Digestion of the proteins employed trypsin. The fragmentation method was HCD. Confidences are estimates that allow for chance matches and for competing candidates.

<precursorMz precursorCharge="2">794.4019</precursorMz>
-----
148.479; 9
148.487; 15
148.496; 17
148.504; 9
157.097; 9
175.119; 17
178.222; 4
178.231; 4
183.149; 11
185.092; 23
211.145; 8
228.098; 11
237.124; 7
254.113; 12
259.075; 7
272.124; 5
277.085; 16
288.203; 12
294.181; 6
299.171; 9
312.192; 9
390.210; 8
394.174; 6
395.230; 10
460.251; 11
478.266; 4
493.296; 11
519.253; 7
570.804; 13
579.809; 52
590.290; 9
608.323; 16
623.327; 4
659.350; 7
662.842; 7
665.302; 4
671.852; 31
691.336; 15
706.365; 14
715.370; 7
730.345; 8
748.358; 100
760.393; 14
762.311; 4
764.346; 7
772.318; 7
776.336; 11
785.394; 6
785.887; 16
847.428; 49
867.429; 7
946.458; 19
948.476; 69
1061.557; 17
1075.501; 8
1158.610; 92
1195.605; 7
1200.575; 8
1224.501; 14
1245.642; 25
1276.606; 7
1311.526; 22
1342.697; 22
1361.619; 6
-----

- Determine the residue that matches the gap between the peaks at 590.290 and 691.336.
  Taking the difference yields 101.046, in agreement with threonine (T), residue mass 101.048.

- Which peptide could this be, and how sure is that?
  ASSPSPLTVGTAESQR
Confidence: near certain

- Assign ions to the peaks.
  y1+: 175.119
y3+: 390.210
y4+: 519.253
y5+: 590.290
y6+: 691.336
y7+: 748.358
y8+: 847.428
y9+: 948.476
y10+: 1061.557
y11+: 1158.610
y11++: 579.809
y12+: 1245.642
y12++: 623.327
y13+: 1342.697
y13++: 671.852
y14++: 715.370
y7-H2O+: 730.345
y11-H2O++: 570.804
y13-H2O++: 662.842
y14-H2O++: 706.365
b3-H2O+: 228.098
parent-H2O++: 785.394
parent-NH3++: 785.887
int. VG: 157.097
int. PL-CO: 183.149
int. SP: 185.092
int. PL: 211.145
int. SSP-H2O: 254.113
int. SSP: 272.124
int. PLT-H2O: 294.181
int. PLT: 312.192
int. PSPL: 395.230

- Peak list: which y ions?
  y1, y3, y4, y5, y6, y7, y8, y9, y10, y11, y12, y13 and y14.

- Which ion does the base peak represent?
  The signal at m/z 748.358 is annotated y7+: the last 7 residues (GTAESQR), charge 1+.